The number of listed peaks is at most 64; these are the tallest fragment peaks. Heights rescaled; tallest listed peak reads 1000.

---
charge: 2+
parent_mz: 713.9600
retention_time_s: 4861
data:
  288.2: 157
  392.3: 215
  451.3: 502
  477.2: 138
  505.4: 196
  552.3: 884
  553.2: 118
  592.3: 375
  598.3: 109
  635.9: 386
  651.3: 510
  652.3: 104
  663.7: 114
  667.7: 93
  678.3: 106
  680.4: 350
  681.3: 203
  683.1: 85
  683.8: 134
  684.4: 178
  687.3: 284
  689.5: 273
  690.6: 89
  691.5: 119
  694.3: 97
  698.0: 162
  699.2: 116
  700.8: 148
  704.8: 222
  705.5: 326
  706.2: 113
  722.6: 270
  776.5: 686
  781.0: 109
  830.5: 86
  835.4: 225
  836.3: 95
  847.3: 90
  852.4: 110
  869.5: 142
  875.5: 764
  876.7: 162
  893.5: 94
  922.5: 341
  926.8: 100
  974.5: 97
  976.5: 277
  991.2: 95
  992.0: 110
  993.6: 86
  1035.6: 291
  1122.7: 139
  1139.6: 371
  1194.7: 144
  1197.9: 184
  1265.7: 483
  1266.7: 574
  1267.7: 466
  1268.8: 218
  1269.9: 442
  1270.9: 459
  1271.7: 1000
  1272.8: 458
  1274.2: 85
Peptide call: [TMTpro]-SLSLAVTK[TMTpro] (99%)
Molecular formula: C52[13C]14H117N11[15N]4O18 | Theoretical neutral mass: 1425.9052 Da | Matched intensity: 40% | Backbone bonds with an ion: 7 of 7 | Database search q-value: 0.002 | Protein: Homogentisate 1,2-dioxygenase (Hgd, O09173) | Neutral mass: 1425.905 Da | Termini: one end was not made by the enzyme
Peak assignments: y1 451.3; y2 552.3; y3 651.3; y4 722.6; y5 835.4; y6 922.5; y7 1035.6; b1 392.3; b2 505.4; b3 592.3; b5 776.5; b6 875.5; b7 976.5; b4-H2O 687.3; a2 477.2; parent-H2O^2 704.8; y2 iso1 553.2; y3 iso1 652.3; y5 iso1 836.3

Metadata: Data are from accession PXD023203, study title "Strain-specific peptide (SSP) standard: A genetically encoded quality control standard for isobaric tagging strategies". Sample source (organism): Mus musculus. A TMTpro 16-plex reference sample built from liver proteomes of eight genetically divergent mouse strains serves as a standard to measure reporter-ion interference, using peptides carrying strain-specific missense variants. The same mixed standard was injected in triplicate with three acquisition methods (high-resolution MS2, SPS-MS3, real-time-search MS3), each with and without FAIMS ion mobility. Recorded for this sample: material: liver; mixed channels: liver from 8 mouse strains (129S1/SvImJ, A/J, C57BL/6J, CAST/EiJ, NOD/ShiLtJ, NZO/HlLtJ, PWK/PhJ, WSB/EiJ). Digestion of the proteins employed trypsin. Fragmentation by CID; spectra measured on Orbitrap Eclipse. Fragment masses are of low resolution, good to about 0.5 m/z.